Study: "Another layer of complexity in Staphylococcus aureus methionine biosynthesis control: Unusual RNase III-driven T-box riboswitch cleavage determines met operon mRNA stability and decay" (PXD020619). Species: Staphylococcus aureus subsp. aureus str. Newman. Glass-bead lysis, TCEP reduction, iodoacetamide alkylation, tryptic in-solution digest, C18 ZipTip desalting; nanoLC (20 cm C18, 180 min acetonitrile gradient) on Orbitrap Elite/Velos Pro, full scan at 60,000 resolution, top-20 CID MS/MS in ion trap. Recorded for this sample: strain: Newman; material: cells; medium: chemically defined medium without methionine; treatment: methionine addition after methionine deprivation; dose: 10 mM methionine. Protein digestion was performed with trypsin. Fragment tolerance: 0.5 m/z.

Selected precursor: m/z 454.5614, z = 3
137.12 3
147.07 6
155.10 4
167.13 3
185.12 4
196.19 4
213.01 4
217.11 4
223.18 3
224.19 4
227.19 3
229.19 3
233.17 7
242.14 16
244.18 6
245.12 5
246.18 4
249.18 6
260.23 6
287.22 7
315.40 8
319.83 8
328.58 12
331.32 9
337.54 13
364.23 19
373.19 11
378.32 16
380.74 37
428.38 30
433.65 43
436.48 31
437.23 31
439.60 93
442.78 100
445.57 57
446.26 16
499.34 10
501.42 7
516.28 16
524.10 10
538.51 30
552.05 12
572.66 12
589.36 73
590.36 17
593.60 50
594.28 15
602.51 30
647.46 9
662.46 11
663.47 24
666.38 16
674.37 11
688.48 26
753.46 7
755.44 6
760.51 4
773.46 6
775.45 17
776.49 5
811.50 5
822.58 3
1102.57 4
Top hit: [Carbamidomethyl]-TQHYSVEEAIK, 80% or something else, 20%
Measured neutral mass: 1360.662 Da
What each peak is: 147.07 = y1, 260.23 = y2, 331.32 = y3, 589.36 = y5, 688.48 = y6, 775.45 = y7, 538.51 = y9²⁺, 602.51 = y10²⁺, 287.22 = b2, 674.37 = b5, 337.54 = b5²⁺, 773.46 = b6, 516.28 = b8²⁺, 1102.57 = b9, 552.05 = b9²⁺, 242.14 = y2-H2O, 328.58 = b5-H2O²⁺, 755.44 = b6-H2O, 378.32 = b6-H2O²⁺, 442.78 = b7-H2O²⁺, 590.36 = y5 iso1, 776.49 = y7 iso1